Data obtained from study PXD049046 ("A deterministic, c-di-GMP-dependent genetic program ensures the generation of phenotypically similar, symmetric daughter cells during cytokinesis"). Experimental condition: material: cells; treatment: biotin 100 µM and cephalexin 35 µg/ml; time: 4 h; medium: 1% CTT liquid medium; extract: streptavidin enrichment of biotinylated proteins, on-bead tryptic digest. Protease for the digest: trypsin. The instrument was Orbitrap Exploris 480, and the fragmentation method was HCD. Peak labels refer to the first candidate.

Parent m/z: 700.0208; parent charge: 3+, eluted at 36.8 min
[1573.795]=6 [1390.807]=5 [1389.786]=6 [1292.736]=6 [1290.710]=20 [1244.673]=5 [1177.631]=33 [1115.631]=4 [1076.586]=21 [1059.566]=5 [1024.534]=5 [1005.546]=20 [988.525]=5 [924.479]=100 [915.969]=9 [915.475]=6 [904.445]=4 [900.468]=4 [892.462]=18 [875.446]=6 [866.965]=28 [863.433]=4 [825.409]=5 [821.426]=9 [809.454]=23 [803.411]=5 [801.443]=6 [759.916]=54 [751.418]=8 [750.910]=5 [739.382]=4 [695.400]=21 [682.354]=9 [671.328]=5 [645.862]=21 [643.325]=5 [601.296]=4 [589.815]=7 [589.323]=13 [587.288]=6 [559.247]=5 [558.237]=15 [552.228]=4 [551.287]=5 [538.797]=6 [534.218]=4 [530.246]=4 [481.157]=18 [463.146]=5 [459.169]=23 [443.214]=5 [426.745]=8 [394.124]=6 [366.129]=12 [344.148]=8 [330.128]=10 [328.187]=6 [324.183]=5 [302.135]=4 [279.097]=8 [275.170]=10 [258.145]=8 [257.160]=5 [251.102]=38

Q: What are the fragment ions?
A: 275.17 -> y2 +QK, 551.29 -> y4 +FE, 821.43 -> y6 +NR, 892.46 -> y7 +A, 1005.55 -> y8 +L, 1076.59 -> y9 +A, 538.80 -> y9++, 1177.63 -> y10 +T, 589.32 -> y10++, 1290.71 -> y11 +L, 645.86 -> y11++, 1389.79 -> y12 +V, 695.40 -> y12++, 759.92 -> y13++ +E, 809.45 -> y14++ +V, 866.97 -> y15++ +D, 924.48 -> y16++ +D, 251.10 -> b2 +SY, 366.13 -> b3 +D, 481.16 -> b4 +D, 257.16 -> y2-H2O, 258.15 -> y2-NH3, 803.41 -> y6-H2O, 988.53 -> y8-NH3, 1059.57 -> y9-NH3, 750.91 -> y13-H2O++, 915.48 -> y16-H2O++, 915.97 -> y16-NH3++, 463.15 -> b4-H2O, 279.10 -> int(YD), 328.19 -> int(VEV), 330.13 -> int(DDV), 344.15 -> int(DVE), 394.12 -> int(YDD), 443.21 -> int(DVEV), 459.17 -> int(DDVE), 751.42 -> y13-H2O++ 13C

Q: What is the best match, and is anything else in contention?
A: SYDDVEVLTALANRFEQK (confident, 99%)

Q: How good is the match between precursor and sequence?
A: Calculation gives m/z 700.0199, hence an error of +1.3 ppm.

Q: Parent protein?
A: Crp/Fnr family transcriptional regulator (BHS09_31380, A0AAE6G5U2), residues 97 to 114 (shared; other genes: 1).